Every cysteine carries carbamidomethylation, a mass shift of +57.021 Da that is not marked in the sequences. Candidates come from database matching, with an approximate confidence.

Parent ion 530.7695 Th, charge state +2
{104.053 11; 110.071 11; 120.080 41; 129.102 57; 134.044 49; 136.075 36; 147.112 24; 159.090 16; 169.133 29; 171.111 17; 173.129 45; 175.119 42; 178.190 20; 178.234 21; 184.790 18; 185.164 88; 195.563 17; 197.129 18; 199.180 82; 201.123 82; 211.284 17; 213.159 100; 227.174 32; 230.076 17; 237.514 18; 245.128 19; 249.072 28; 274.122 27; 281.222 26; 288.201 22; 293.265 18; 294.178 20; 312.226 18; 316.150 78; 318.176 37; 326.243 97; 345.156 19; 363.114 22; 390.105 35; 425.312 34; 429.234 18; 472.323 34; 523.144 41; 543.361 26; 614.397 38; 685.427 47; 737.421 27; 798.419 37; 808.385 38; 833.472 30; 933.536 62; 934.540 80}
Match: VLLVLCGGDD
Estimated confidence: 99%
Mods: only the fixed ones
Molecular formula: C45H77N11O16S
Theoretical neutral mass: 1059.5270 Da
Intensity explained: 27%
Backbone bonds with an ion: 7 of 9
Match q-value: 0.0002
Protein's organism: Homo sapiens
Observed mass: 1059.524 Da
Residues whose order the peaks leave open: V1-L2
Fragment ions: 213.159 -> b2; 326.243 -> b3; 185.164 -> a2; 134.044 -> y1; 523.144 -> y5; 390.105 -> int. CGGD; 425.312 -> b4; 249.072 -> y2; 363.114 -> y4; 230.076 -> int. GGD

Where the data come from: The sample under study is from Homo sapiens. Recorded for this sample: material: retinal pigment epithelium, organelle-enriched fraction; clinical group: no AMD (Minnesota Grading System stage 1). Proteolysis: trypsin. Acquisition instrument: Orbitrap Fusion Lumos.